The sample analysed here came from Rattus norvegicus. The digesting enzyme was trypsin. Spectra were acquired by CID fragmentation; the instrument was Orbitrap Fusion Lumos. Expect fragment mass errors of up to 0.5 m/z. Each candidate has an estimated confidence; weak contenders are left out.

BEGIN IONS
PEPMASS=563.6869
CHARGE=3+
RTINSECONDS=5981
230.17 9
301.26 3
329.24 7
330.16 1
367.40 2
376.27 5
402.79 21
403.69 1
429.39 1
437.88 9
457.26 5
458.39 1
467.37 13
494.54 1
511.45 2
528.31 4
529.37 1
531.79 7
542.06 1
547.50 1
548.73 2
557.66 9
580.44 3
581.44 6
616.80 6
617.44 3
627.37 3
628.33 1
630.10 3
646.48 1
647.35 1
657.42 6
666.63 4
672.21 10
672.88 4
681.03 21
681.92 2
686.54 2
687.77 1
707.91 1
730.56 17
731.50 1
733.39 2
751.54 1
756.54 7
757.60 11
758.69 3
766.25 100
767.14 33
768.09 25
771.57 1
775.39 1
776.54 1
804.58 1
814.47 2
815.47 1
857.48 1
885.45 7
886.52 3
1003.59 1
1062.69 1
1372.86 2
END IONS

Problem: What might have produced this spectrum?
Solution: (tmt)-VQAVEEAK(tmt)K(tmt)
Certainty: 0.99

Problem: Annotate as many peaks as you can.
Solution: 376.27 is y1+ | 402.79 is y3++ | 467.37 is y4++ | 531.79 is y5++ | 581.44 is y6++ | 616.80 is y7++ | 681.03 is y8++ | 329.24 is b1+ | 457.26 is b2+ | 528.31 is b3+ | 627.37 is b4+ | 756.54 is b5+ | 885.45 is b6+ | 657.42 is b8++ | 301.26 is a1+ | 672.21 is y8-H2O++ or y8-NH3++ | 557.66 is prec-H2O+++ | 458.39 is b2+ iso1 | 529.37 is b3+ iso1 | 628.33 is b4+ iso1 | 886.52 is b6+ iso1

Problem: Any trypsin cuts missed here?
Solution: Missed sites: 1, after K8.

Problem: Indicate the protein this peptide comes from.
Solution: Alpha-aminoadipic semialdehyde dehydrogenase (Aldh7a1, Q64057), residues 382 to 390.